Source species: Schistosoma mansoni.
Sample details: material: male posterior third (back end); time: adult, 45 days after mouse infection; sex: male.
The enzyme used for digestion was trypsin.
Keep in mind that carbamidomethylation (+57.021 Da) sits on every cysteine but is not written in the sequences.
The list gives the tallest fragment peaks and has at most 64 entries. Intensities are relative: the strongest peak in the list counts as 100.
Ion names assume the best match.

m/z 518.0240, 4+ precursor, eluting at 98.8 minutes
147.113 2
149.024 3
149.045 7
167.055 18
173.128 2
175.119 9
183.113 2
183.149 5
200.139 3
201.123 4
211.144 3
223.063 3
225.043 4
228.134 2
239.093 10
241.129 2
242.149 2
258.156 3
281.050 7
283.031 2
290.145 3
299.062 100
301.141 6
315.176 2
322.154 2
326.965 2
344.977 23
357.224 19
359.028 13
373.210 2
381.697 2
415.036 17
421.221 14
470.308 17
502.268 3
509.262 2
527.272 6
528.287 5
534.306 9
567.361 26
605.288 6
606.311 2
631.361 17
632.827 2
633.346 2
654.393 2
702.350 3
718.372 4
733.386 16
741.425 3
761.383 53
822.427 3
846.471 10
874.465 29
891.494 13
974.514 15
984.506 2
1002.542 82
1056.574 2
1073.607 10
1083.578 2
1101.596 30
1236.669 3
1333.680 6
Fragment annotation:
* 175.119 = y1
* 322.154 = y2
* 421.221 = y3
* 534.306 = y4
* 631.361 = y5
* 527.272 = b4
* 761.383 = b6
* 874.465 = b7
* 1101.596 = b9
* 632.827 = b10++
* 258.156 = y2-CH4SO
* 357.224 = y3-CH4SO
* 470.308 = y4-CH4SO
* 567.361 = y5-CH4SO
* 654.393 = y6-CH4SO
* 741.425 = y7-CH4SO
* 509.262 = b4-H2O
* 606.311 = b5-H2O
* 984.506 = b8-H2O
* 1083.578 = b9-H2O
* 1333.680 = b11-H2O
* 733.386 = a6
* 846.471 = a7
* 1073.607 = a9
* 718.372 = PWSPHL internal
Candidate sequences:
1) RPWSPHLQVYSSPLVM(ox)R | 99%
Modified residues: oxidation on M16
Calculated mass: 2068.0677 Da
Neutral mass: 2068.067 Da
Order taken from the database: R1-S4, P5-H6, Q8-V9